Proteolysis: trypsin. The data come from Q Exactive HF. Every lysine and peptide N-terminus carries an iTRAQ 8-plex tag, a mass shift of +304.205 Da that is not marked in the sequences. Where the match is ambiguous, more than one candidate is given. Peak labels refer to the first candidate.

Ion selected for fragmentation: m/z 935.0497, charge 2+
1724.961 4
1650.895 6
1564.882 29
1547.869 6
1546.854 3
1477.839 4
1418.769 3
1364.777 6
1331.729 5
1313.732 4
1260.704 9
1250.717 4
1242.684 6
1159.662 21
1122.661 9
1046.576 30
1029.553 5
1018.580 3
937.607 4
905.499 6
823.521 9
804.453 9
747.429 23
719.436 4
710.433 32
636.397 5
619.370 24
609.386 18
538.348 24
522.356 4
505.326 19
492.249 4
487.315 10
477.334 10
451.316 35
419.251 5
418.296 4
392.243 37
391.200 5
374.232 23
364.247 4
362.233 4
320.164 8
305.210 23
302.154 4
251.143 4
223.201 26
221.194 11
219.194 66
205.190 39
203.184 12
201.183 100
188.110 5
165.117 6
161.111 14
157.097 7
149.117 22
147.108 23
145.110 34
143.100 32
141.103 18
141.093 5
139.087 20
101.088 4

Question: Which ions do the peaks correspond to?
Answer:
  451.316 y1 +K
  538.348 y2 +S
  609.386 y3 +A
  710.433 y4 +T
  823.521 y5 +I
  1122.661 y8 +GEL
  1250.717 y9 +Q
  1364.777 y10 +N
  1477.839 y11 +L
  392.243 b1 +S
  505.326 b2 +L
  619.370 b3 +N
  747.429 b4 +Q
  804.453 b5 +G
  1046.576 b7 +EL
  1159.662 b8 +I
  1260.704 b9 +T
  1331.729 b10 +A
  1418.769 b11 +S
  487.315 b2-H2O
  1029.553 b7-NH3
  1242.684 b9-H2O
  1313.732 b10-H2O
  364.247 a1
  477.334 a2
  719.436 a4
  1018.580 a7
  305.210 whole tag

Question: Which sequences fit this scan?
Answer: {"SLNQGELITASK": "almost certain, 99%"}

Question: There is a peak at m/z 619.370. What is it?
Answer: The ion observed at m/z 619.370 is b3. It represents the first 3 residues (SLN), charge 1+.